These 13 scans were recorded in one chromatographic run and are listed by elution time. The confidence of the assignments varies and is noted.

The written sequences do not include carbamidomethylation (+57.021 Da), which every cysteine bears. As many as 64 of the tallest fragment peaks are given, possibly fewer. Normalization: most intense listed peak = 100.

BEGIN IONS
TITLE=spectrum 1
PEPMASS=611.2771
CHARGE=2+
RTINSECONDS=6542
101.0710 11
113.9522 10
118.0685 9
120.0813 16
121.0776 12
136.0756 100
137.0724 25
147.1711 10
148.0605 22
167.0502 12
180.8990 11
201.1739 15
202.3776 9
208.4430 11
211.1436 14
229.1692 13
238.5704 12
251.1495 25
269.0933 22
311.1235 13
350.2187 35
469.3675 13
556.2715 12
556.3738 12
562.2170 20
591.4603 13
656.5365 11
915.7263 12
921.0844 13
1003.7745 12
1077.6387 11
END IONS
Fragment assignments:
ion	m/z
y_1 +E	148.0605
y_2 +Y	311.1235
b_2 +IH	251.1495
b_3 +V	350.2187
internal PEGYD	562.2170
immonium Y	136.0756
ID: IHVPEGYDYE
How sure: medium, 65%
Could also be: none of these, very low, 35%
Precursor neutral mass: 1220.540 Da

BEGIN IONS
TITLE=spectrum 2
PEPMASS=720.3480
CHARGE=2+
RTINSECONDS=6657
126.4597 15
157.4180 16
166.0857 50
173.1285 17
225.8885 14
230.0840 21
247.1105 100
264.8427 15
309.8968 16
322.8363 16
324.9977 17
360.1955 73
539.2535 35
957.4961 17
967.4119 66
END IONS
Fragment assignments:
ion	m/z
y_5	539.2535
y_9	967.4119
b_2 +VM[Oxidation]	247.1105
b_3 +L	360.1955
ID: VM[Oxidation]LLPESDPNATH
How sure: fairly high, 90%
Could also be: none
Modified residues: oxidation on M2 | Explained intensity: 56% | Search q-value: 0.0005 | Species: Physcomitrium patens | Precursor neutral mass: 1438.681 Da

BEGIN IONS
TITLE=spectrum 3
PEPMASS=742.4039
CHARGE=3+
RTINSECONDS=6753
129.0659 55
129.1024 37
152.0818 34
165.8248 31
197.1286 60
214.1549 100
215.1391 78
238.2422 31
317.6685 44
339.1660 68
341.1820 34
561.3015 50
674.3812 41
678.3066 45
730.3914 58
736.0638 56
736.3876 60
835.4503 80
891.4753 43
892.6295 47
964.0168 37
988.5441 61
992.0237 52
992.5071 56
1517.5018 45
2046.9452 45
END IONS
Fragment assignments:
ion	m/z
y_6	561.3015
y_7 +I	674.3812
y_11	988.5441
y_15++	730.3914
y_17++ +PI	835.4503
y_21++	992.0237
y_1-H2O	129.1024
b_4-NH3	339.1660
a_2	214.1549
precursor-H2O+++	736.0638
precursor-NH3+++	736.3876
internal GA	129.0659
ID: QLGGAQPIVDKEGSGIISAGQAK isolated at M+1
How sure: fairly high, 90%
Could also be: none
Modified residues: none | Explained intensity: 53% | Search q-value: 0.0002 | Precursor neutral mass: 2224.190 Da (M+1 peak)

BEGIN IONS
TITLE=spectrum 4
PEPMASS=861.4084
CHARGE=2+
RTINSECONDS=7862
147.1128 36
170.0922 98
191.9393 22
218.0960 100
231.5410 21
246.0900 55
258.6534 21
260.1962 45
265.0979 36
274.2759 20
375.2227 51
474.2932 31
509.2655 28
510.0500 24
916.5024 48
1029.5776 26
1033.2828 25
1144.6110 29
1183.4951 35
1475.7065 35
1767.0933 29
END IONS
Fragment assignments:
ion	m/z
y_1 +K	147.1128
y_2 +L	260.1962
y_3 +D	375.2227
y_4 +V	474.2932
y_8	916.5024
y_9 +I	1029.5776
y_10 +D	1144.6110
y_13 +SDE	1475.7065
b_2 +NM	246.0900
a_2	218.0960
ID: NMSDEDINQTVVDLK isolated at M+1
How sure: high, 99%
Could also be: none
Modified residues: none | Explained intensity: 56% | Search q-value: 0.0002 | Species: Physcomitrium patens | Precursor neutral mass: 1720.802 Da (M+1 peak)

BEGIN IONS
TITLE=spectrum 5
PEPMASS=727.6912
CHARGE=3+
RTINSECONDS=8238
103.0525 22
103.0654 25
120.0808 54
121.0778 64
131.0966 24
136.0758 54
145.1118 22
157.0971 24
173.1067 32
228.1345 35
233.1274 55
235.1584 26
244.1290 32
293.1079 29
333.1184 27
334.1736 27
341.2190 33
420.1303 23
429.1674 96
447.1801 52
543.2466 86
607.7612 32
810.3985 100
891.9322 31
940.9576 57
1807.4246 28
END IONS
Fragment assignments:
ion	m/z
y_14++	810.3985
y_15++ +Y	891.9322
b_2 +VG	157.0971
b_3 +S	244.1290
b_6-H2O	543.2466
immonium F	120.0808
immonium Y	136.0758
ID: VGSGPYPTELFGEEGDELRK isolated at M+1
How sure: low, 60%
Could also be: none of these, low, 40%
Precursor neutral mass: 2180.052 Da (M+1 peak)

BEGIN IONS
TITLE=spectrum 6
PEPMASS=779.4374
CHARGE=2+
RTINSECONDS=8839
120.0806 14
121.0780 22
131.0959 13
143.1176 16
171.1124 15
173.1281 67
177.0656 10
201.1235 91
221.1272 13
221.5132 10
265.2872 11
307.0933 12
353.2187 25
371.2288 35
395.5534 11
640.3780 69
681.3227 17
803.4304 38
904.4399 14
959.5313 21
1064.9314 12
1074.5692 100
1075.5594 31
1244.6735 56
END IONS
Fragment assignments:
ion	m/z
y_6	640.3780
y_9 +GVY	959.5313
y_12 +GIN[Deamidated]	1244.6735
b_2 +TV	201.1235
b_4 +IG	371.2288
b_4-H2O	353.2187
a_2	173.1281
internal IG-CO	143.1176
internal IG	171.1124
ID: TVIGIN[Deamidated]GVYPGPTIR
How sure: fairly high, 85%
Could also be: none of these, very low, 15%
Modified residues: deamidation on N6 | Explained intensity: 55% | Species: Physcomitrium patens | Precursor neutral mass: 1556.860 Da

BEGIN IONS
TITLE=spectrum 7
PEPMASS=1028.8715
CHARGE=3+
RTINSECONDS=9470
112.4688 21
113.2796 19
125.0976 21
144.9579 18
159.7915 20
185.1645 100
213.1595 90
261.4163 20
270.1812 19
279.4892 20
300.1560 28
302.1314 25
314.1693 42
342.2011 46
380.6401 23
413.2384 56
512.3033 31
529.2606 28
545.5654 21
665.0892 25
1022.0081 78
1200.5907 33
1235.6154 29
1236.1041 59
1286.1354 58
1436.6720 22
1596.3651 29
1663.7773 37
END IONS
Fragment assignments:
ion	m/z
y_5++	300.1560
y_18++	1022.0081
y_22++	1235.6154
y_23++ +T	1286.1354
b_2 +VL	213.1595
b_3 +E	342.2011
b_4 +A	413.2384
b_5 +V	512.3033
a_2	185.1645
internal TAE	302.1314
internal LEA	314.1693
ID: VLEAVTAENLPVLATDEKYNEAIYSTTK isolated at M+2
How sure: fairly high, 90%
Could also be: none
Modified residues: none | Explained intensity: 57% | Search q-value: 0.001 | Species: Physcomitrium patens | Precursor neutral mass: 3083.593 Da (M+2 peak)

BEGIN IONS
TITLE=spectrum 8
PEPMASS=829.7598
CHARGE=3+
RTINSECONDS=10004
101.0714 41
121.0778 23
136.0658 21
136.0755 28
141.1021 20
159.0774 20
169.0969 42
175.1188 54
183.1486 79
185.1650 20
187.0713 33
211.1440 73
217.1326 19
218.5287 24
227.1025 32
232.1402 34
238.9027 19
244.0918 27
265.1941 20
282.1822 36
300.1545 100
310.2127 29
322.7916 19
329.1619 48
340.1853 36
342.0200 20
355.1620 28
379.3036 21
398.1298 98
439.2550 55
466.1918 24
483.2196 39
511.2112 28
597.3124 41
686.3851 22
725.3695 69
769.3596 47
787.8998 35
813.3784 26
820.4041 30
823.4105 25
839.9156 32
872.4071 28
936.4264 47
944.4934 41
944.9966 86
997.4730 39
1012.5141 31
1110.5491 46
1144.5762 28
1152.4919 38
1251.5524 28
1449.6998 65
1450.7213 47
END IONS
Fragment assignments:
ion	m/z
y_1 +R	175.1188
y_2 +G	232.1402
y_9	936.4264
y_11 +SE	1152.4919
y_12 +V	1251.5524
y_15++ +PIL	787.8998
y_16++ +A	823.4105
b_2 +DA	187.0713
b_3 +I	300.1545
a_2	159.0774
internal API	282.1822
ID: DAILSVGSPAPILVSEGANTM[Oxidation]DVGR isolated at M+2
How sure: fairly high, 90%
Could also be: none
Modified residues: oxidation on M21 | Explained intensity: 22% | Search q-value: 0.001 | Species: Physcomitrium patens | Precursor neutral mass: 2486.258 Da (M+2 peak)

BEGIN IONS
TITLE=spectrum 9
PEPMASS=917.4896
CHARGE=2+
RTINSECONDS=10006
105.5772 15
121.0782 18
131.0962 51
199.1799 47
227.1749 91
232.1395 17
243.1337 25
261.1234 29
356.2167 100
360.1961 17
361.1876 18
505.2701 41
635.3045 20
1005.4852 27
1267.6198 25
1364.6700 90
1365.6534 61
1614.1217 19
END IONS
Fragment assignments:
ion	m/z
y_2 +GR	232.1395
y_3 +E	361.1876
y_9	1005.4852
y_11 +YV	1267.6198
y_12 +P	1364.6700
b_2 +IL	227.1749
b_3 +E	356.2167
a_2	199.1799
internal LE	243.1337
internal PY	261.1234
ID: ILELPYVVESDTLEGR isolated at M+1
How sure: fairly high, 90%
Could also be: none
Modified residues: none | Explained intensity: 66% | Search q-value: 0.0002 | Species: Physcomitrium patens | Precursor neutral mass: 1832.965 Da (M+1 peak)

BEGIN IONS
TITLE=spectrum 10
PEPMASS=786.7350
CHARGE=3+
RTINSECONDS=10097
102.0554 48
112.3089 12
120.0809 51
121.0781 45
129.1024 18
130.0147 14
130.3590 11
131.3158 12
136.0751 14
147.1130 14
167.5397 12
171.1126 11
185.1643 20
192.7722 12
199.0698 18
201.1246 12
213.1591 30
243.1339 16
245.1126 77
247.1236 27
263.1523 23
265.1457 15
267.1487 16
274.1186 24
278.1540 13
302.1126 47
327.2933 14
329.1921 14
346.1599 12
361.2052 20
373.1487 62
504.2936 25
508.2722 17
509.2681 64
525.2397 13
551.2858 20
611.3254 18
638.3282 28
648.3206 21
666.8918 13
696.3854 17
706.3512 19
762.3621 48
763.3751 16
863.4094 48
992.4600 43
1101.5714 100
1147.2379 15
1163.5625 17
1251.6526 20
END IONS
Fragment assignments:
ion	m/z
y_1 +K	147.1130
y_2 +M	278.1540
y_6	648.3206
y_8 +GG	762.3621
y_9 +T	863.4094
y_10 +E	992.4600
b_11	1251.6526
y_1-H2O	129.1024
a_1	102.0554
ID: EDPTLKPVLEEIETGGPAAMMK isolated at M+2
How sure: fairly high, 90%
Could also be: none
Modified residues: none | Explained intensity: 21% | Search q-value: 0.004 | Precursor neutral mass: 2357.183 Da (M+2 peak)

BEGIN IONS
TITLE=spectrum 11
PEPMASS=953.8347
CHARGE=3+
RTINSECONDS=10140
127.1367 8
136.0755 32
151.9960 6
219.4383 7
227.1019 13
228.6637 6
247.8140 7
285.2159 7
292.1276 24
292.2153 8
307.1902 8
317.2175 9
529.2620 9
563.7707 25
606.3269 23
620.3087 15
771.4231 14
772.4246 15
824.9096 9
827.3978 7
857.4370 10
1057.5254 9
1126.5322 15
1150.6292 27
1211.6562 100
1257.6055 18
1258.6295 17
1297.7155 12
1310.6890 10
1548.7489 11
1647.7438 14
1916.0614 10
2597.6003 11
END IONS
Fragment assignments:
ion	m/z
y_3 +LGK	317.2175
y_7	771.4231
y_11	1211.6562
y_11++	606.3269
b_9	857.4370
b_11 +EA	1057.5254
b_11++	529.2620
b_15	1548.7489
b_12-H2O	1126.5322
b_12-H2O++	563.7707
b_13-H2O++	620.3087
internal PE	227.1019
internal YQ	292.1276
immonium Y	136.0755
y_7 isotope	772.4246
ID: KGAESVEGVEASLYQVPETLPEEVLGK isolated at M+1
How sure: low, 60%
Could also be: none of these, low, 40%
Precursor neutral mass: 2858.482 Da (M+1 peak)

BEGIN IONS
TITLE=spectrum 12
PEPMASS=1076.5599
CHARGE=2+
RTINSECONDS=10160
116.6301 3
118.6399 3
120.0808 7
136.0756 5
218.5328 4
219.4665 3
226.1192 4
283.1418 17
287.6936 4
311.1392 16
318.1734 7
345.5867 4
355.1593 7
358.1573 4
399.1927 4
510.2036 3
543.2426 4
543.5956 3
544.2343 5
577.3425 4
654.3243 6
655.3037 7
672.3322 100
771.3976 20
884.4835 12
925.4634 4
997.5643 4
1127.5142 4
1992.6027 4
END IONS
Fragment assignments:
ion	m/z
y_3 +GNK	318.1734
y_7	672.3322
y_8 +V	771.3976
y_9 +L	884.4835
y_10 +L	997.5643
b_2 +FY	311.1392
y_7-H2O	654.3243
y_7-NH3	655.3037
a_2	283.1418
internal PGA	226.1192
internal PGAE	355.1593
internal LED	358.1573
immonium F	120.0808
immonium Y	136.0756
ID: FYLEDANSTLLLVPGAEGNK isolated at M+1
How sure: fairly high, 90%
Could also be: none
Modified residues: none | Explained intensity: 79% | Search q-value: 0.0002 | Species: Physcomitrium patens | Precursor neutral mass: 2151.105 Da (M+1 peak)

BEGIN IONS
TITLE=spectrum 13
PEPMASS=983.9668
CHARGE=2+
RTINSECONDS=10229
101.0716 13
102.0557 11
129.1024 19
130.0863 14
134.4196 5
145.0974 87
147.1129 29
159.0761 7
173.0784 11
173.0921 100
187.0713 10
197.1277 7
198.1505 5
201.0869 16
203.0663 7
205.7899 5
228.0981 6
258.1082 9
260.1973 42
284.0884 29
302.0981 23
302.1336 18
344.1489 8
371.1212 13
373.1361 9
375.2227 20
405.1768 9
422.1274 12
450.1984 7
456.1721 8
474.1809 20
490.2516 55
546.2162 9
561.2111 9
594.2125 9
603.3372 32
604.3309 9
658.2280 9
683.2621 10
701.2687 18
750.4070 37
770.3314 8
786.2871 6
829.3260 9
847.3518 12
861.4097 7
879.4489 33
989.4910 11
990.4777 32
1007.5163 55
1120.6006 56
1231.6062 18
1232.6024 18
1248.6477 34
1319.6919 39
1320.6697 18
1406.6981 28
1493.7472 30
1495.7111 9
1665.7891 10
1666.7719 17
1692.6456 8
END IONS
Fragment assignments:
ion	m/z
y_1 +K	147.1129
y_2 +L	260.1973
y_3 +D	375.2227
y_4 +D	490.2516
y_5 +I	603.3372
y_6 +F	750.4070
y_7 +E	879.4489
y_8 +Q	1007.5163
y_9 +I	1120.6006
y_10 +Q	1248.6477
y_11 +A	1319.6919
y_12 +S	1406.6981
y_13 +S	1493.7472
y_15 +GD	1665.7891
b_2 +TA	173.0921
b_3 +E	302.1336
b_5 +GD	474.1809
b_6 +S	561.2111
b_9 +SAQ	847.3518
y_1-H2O	129.1024
y_1-NH3	130.0863
y_8-H2O	989.4910
y_8-NH3	990.4777
y_10-NH3	1231.6062
b_5-H2O	456.1721
b_8-H2O	701.2687
b_9-H2O	829.3260
a_2	145.0974
internal SA	159.0761
internal EG	187.0713
internal AE	201.0869
internal DS	203.0663
internal QE	258.1082
internal EGD-H2O	284.0884
internal EGD	302.0981
internal AEGD	373.1361
internal QEF	405.1768
immonium Q	101.0716
immonium E	102.0557
y_10-NH3 isotope	1232.6024
ID: TAEGDSSAQIQEFIDDLK
How sure: high, 99%
Could also be: none
Modified residues: none | Explained intensity: 84% | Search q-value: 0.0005 | Species: Physcomitrium patens | Precursor neutral mass: 1965.919 Da

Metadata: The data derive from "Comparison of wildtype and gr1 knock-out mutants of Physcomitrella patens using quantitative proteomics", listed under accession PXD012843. Source species: Physcomitrium patens. Sample conditions: material: protonema; treatment: low light; mixed genotypes: wild type background (plastid roGFP2 sensor line) and gr1 knockout. Proteins were digested with trypsin. The fragmentation method was HCD, and the measurements were made on Q Exactive.